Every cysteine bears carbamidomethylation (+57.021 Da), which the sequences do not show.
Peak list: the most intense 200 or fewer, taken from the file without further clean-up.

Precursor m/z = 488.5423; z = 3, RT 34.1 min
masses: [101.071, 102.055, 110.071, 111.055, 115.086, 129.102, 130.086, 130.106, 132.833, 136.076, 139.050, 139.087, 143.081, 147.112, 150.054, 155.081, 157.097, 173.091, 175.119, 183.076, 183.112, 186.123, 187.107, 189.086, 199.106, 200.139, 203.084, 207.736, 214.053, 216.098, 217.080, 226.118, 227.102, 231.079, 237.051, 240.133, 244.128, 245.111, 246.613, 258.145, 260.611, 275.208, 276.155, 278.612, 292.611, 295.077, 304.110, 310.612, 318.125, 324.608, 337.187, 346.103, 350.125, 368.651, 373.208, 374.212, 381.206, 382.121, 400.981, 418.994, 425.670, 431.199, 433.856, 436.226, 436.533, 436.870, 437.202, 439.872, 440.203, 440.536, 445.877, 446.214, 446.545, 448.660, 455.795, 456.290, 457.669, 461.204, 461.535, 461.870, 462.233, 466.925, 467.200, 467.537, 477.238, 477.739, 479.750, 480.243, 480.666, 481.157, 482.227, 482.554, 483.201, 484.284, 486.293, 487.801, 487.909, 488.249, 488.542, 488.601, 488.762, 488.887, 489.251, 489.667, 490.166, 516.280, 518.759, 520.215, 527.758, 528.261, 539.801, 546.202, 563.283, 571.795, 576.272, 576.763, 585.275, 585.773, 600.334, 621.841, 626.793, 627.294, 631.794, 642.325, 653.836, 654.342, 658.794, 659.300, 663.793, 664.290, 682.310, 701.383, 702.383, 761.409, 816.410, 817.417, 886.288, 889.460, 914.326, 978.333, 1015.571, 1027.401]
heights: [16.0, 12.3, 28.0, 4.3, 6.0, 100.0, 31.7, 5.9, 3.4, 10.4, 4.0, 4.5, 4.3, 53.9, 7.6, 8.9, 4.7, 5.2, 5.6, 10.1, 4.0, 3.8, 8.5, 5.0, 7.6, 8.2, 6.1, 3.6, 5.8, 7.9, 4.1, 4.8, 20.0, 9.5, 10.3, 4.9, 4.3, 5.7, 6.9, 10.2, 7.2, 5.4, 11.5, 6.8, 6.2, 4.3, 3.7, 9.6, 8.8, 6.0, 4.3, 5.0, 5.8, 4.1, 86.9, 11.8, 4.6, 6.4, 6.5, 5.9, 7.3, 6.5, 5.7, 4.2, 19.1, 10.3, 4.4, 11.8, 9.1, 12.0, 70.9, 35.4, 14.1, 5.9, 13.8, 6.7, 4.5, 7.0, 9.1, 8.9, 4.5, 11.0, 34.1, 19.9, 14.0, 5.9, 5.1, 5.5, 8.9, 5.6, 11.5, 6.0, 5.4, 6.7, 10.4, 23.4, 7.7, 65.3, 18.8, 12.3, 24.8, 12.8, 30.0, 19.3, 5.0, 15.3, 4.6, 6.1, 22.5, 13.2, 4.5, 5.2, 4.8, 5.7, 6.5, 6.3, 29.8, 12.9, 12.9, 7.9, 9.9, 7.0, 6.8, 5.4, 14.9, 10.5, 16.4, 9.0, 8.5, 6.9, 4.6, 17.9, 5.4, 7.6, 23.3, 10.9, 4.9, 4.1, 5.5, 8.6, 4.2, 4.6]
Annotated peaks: 147.112 y1, 276.155 y2, 373.208 y3, 187.107 y3 2+, 486.293 y4, 600.334 y5, 701.383 y6, 816.410 y7, 477.238 y8 2+, 527.758 y9 2+, 585.275 y10 2+, 658.794 y11 2+, 295.077 b2, 324.608 b5 2+, 382.121 b6 2+, 978.333 b8, 546.202 b9 2+, 129.102 y1-H2O, 130.086 y1-NH3, 258.145 y2-H2O, 518.759 y9-H2O 2+, 576.272 y10-H2O 2+, 576.763 y10-NH3 2+, 626.793 y11-CH4SO 2+, 231.079 b2-CH4SO, 914.326 b8-CH4SO, 480.666 b8-H2O 2+, 481.157 b8-NH3 2+, 488.542 prec 3+, 102.055 immonium E, 110.071 immonium H, 130.106 y1-H2O isotope, 374.212 y3 isotope, 477.739 y8 2+ isotope, 528.261 y9 2+ isotope, 585.773 y10 2+ isotope, 627.294 y11-CH4SO 2+ isotope, 659.300 y11 2+ isotope, 702.383 y6 isotope, 817.417 y7 isotope
Leading candidate: M[Oxidation]M[Oxidation]DTHDTNLPEK
ID confidence: 99%
Modifications: oxidation on M1 and oxidation on M2
Monoisotopic mass: 1462.6068 Da
Error: -1.2 ppm
Matched intensity: 40%
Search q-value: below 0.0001
Measured neutral mass: 1462.605 Da
Residues whose order the peaks leave open: none

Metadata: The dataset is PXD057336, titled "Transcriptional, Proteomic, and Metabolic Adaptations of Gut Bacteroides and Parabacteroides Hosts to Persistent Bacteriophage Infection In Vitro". Digest: trypsin. Peptides were fragmented with HCD and the spectra were recorded on Orbitrap Exploris 480.